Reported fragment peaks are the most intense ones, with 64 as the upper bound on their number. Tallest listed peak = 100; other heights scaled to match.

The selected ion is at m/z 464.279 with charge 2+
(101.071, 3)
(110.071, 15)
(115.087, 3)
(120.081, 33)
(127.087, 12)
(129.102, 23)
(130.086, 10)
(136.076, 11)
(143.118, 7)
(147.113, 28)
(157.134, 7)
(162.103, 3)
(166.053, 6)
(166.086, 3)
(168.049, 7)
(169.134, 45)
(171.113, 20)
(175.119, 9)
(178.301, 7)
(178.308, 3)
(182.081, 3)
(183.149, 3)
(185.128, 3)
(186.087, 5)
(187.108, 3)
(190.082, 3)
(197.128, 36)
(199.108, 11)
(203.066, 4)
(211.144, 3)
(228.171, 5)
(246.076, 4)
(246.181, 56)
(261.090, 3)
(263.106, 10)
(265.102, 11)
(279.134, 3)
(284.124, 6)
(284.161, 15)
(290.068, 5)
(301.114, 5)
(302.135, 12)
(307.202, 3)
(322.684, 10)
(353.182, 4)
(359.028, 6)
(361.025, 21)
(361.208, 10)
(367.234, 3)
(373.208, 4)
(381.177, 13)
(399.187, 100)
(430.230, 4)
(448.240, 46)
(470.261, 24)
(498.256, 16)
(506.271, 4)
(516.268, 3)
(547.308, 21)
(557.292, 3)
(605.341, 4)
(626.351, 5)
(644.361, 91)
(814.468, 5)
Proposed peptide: LGIPVSDVK (prob. 0.99)
Matched intensity: 57% | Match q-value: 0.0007 | Protein: Malate dehydrogenase (O3P69_013232, A0AAW0TZ56) | Residues: 171-179 | Precursor neutral mass: 926.543 Da | Residues whose order the peaks leave open: none
Peak annotations:
129.102,y1-H2O
130.086,y1-NH3
143.118,a2
147.113,y1
171.113,b2
228.171,y2-H2O
246.181,y2
284.124,internal VSD-H2O
284.161,internal PVS
302.135,internal VSD
322.684,y6++
361.208,y3
367.234,internal GIPV
399.187,internal PVSD
430.230,y4-H2O
448.240,y4
498.256,internal PVSDV
547.308,y5
626.351,y6-H2O
644.361,y6
814.468,y8

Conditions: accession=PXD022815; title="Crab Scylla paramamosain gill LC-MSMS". Sampled organism(s): Scylla paramamosain. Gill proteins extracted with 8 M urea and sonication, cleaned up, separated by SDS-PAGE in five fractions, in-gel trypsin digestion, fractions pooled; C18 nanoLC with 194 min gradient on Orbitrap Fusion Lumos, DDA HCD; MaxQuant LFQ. The enzyme used for digestion was trypsin. Peptides were fragmented with HCD and the spectra were recorded on Orbitrap Fusion Lumos.